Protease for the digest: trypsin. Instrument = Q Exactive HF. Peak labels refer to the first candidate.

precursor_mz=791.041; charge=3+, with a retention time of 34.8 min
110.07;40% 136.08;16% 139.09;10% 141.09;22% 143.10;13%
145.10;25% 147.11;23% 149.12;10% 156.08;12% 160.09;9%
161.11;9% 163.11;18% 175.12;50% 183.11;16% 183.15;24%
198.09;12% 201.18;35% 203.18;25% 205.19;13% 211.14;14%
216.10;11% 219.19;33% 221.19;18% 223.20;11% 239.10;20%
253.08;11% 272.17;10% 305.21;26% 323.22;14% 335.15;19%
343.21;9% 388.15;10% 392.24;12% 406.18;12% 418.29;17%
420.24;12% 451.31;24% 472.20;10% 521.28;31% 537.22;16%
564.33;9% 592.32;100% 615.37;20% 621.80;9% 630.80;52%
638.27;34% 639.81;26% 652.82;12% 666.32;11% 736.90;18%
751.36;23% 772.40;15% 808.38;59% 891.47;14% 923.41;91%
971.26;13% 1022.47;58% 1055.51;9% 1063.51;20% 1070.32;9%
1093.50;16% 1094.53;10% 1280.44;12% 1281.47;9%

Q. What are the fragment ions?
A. 175.12 is y1, 335.15 is y2, 406.18 is y3, 537.22 is y4, 638.27 is y5, 751.36 is y6, 808.38 is y7, 923.41 is y8, 1022.47 is y9, 1093.50 is y10, 392.24 is b1, 521.28 is b2, 592.32 is b3, 891.47 is b6, 1063.51 is b8, 772.40 is b5-18, 564.33 is a3, 198.09 is internal-NT-18, 216.10 is internal-NT, 472.20 is internal-PTTGD

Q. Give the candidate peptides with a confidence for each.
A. (+304.21)-SEAPTTGDNTAVN(+0.98)GLTMAC(+57.02)R
P(correct): 99%

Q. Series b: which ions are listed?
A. b1, b2, b3, b6 and b8.

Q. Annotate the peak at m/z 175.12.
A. What appears at m/z 175.12 is y1, namely the last residue (R), charge 1+.

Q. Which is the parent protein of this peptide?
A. Putative vitelline membrane outer layer protein 1-like (C7M84_024058, A0A423U2A3), residues 172 to 191.

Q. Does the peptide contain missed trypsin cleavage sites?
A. No.